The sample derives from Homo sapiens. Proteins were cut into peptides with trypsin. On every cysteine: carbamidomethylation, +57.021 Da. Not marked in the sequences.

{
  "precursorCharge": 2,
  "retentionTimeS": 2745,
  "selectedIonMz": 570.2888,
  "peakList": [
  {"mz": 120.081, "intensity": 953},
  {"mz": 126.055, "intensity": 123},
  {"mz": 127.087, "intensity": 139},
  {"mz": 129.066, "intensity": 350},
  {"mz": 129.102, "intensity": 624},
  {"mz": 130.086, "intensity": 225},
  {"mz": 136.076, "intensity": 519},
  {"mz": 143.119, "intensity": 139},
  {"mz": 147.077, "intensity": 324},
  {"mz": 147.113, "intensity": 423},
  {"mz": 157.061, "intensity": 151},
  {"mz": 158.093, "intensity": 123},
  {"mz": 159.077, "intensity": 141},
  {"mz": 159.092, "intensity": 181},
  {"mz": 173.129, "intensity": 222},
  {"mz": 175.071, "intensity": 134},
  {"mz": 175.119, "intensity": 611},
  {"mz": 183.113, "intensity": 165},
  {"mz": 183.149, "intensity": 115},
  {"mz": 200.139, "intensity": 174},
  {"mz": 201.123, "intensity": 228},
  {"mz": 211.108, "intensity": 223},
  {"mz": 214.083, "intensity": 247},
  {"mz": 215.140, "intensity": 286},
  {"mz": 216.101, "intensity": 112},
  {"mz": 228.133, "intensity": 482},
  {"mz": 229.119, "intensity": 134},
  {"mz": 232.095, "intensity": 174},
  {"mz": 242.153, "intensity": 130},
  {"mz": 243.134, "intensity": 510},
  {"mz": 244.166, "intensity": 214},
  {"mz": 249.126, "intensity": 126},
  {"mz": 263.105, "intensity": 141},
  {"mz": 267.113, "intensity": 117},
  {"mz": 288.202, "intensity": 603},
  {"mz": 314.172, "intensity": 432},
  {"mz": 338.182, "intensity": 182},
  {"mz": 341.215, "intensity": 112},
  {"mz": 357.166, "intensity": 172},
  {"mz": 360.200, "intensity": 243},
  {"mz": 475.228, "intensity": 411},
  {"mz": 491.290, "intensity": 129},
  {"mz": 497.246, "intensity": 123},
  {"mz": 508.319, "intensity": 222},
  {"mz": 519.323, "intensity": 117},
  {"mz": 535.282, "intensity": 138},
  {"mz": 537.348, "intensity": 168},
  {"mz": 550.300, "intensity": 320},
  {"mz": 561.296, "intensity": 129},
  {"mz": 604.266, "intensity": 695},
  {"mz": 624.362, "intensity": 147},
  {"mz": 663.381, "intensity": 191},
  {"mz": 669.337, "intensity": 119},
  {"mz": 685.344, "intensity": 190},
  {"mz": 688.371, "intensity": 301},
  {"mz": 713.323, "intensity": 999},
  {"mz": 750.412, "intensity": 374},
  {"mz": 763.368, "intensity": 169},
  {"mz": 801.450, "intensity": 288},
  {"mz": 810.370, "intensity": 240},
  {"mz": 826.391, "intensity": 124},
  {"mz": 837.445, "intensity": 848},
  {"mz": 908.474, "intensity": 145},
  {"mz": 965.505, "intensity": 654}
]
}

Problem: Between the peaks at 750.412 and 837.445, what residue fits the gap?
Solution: The spacing of 87.033 matches serine (S), whose residue mass is 87.032.

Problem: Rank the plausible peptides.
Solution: SSGASSIFDLR (confidence 0.99)

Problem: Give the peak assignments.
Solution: y1 +R (175.119), y2 +L (288.202), y4 +FD (550.300), y5 +I (663.381), y6 +S (750.412), y7 +S (837.445), y8 +A (908.474), y9 +G (965.505), b2 +SS (175.071), b3 +G (232.095), y1-17 (158.093), b2-18 (157.061), b3-18 (214.083), a2 (147.077), imm(F) (120.081)

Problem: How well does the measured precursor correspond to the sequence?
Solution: The computed m/z is 570.2882; the error is therefore +1.0 ppm.

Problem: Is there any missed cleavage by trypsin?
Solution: No, none.

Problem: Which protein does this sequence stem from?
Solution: Dedicator of cytokinesis protein 6 (DOCK6, Q96HP0), residues 185 to 195.